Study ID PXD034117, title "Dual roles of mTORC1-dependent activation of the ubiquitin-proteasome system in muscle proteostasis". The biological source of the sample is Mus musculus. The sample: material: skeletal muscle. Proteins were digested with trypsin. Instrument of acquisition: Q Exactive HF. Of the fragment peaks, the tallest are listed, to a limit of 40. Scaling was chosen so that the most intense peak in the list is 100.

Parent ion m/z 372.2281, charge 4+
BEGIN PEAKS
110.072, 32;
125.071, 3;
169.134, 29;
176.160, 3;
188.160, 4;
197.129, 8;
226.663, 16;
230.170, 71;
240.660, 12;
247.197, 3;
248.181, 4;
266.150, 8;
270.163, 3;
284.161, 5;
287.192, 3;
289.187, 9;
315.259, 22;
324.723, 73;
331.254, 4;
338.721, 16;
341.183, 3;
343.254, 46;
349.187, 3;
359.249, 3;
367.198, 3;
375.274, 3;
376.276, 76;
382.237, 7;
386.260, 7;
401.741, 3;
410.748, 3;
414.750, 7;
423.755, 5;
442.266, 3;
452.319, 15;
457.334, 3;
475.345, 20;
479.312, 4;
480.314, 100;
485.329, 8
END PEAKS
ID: [+229.1629]-IHPVSTM[+15.9949]VK[+229.1629] [99%]
Precursor error: +2.8 ppm
Share of listed intensity explained: 75%
Bonds covered: 7 of 8
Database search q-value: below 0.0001
Residues whose order the peaks leave open: T6-M7
Fragment assignments: 110.072 is imm(H), 169.134 is int PV-CO, 197.129 is int PV, 230.170 is whole tag, 240.660 is b2++, 266.150 is int PVS-H2O, 284.161 is int PVS, 289.187 is b3++, 315.259 is a1, 338.721 is b4++, 343.254 is b1, 359.249 is y1-NH3, 376.276 is y1, 382.237 is b5++, 423.755 is b6-H2O++, 452.319 is a2, 457.334 is y2-H2O, 475.345 is y2, 480.314 is b2